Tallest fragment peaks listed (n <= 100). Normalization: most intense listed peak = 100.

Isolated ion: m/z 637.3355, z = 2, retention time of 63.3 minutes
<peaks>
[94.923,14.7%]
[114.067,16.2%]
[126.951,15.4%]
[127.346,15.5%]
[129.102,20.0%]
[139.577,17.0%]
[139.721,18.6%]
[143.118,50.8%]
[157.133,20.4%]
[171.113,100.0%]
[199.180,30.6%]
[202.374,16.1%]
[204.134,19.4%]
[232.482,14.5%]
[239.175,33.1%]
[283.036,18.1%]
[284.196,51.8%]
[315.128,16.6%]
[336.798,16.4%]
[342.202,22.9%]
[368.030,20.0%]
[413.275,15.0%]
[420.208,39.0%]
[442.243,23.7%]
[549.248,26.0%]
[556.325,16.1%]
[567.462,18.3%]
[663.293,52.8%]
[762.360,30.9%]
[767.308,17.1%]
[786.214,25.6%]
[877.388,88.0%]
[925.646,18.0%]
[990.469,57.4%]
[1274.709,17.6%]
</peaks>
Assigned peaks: y_1-H2O = 129.102 | a_2 = 143.118 | b_2 = 171.113 | y_2 = 204.134 | b_3 = 284.196 | int(LLD) = 342.202 | y_4 = 420.208 | y_5 = 549.248 | y_6 = 663.293 | y_7 = 762.360 | y_8 = 877.388 | y_9 = 990.469
Potential peptides:
1. VALLDVNESEGK (almost certain)
Mods: none
Molecular formula: C54H92N14O21
Share of listed intensity explained: 56%
Backbone bonds with an ion: 8 of 11
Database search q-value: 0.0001
From protein: 15-hydroxyprostaglandin dehydrogenase [NAD(+)] (zgc:56585, A0A671YDM0)
Residues: 93-104
Observed mass: 1272.656 Da

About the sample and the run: Sample origin: Sparus aurata. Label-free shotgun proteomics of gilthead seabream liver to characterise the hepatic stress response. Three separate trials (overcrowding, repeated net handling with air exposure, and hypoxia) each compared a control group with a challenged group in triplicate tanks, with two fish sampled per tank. Recorded for this sample: material: liver; trial: overcrowding; time: 54 days. Proteins were digested with trypsin. Spectrometer: Q Exactive.